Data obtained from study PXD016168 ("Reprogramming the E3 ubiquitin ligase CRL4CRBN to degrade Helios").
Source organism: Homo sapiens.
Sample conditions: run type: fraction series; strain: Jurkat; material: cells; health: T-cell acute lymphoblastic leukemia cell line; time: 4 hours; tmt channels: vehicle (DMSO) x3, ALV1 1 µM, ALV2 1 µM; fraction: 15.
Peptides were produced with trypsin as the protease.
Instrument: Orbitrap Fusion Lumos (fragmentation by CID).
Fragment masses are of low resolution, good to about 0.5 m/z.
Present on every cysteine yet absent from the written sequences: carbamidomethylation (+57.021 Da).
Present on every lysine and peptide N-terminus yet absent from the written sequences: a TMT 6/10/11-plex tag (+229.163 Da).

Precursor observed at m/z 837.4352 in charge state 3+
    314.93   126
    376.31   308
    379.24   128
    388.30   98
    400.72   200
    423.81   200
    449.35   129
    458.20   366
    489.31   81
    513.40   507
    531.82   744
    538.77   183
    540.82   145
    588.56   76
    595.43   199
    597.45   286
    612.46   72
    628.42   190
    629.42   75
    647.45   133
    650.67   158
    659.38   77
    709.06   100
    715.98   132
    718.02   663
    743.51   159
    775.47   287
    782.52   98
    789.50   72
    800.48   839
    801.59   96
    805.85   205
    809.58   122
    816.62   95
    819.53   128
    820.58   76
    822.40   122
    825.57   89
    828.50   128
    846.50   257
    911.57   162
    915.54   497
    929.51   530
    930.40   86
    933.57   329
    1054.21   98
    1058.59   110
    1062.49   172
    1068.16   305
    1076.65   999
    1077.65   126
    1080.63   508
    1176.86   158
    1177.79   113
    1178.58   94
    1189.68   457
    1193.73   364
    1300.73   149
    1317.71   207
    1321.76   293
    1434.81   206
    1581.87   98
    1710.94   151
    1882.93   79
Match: GTTGTQASFLQLFEGDDHK - very high, 99%
Modified residues: only the fixed ones
Chemical formula: C105[13C]8H174N26[15N]2O36
Error: -0.7 ppm
Protein: Adenylosuccinate lyase (ADSL, P30566)
Protein positions: 200-218
Taxon: Homo sapiens
Measured neutral mass: 2509.284 Da
Stretches of unproven order: G1-T2, G4-T5
Fragment ions:
mz,ion
314.93,y(3)(2+)
376.31,y(1)
388.30,b(2)
400.72,y(5)(2+)
423.81,b(7)(2+)
489.31,b(3)
513.40,y(2)
531.82,b(9)-18(2+)
538.77,y(7)(2+)
540.82,b(9)(2+)
588.56,b(10)-18(2+)
595.43,y(8)(2+)
597.45,b(10)(2+)
628.42,y(3)
647.45,b(5)
659.38,y(9)(2+)
709.06,b(12)-18(2+)
715.98,y(10)(2+)
718.02,b(12)(2+)
743.51,y(4)
775.47,b(6)
782.52,b(13)-18(2+) or y(5)-18
789.50,y(11)(2+)
800.48,y(5)
801.59,y(5) iso1
828.50,b(7)-18
846.50,b(7)
911.57,y(6)-18
915.54,b(8)-18
929.51,y(6)
930.40,y(6) iso1
933.57,b(8)
1058.59,y(7)-18
1068.16,b(18)(2+)
1076.65,y(7)
1077.65,y(7) iso1
1080.63,b(9)
1189.68,y(8)
1193.73,b(10)
1300.73,y(9)-17
1317.71,y(9)
1321.76,b(11)
1434.81,b(12)
1581.87,b(13)
1710.94,b(14)
1882.93,b(16)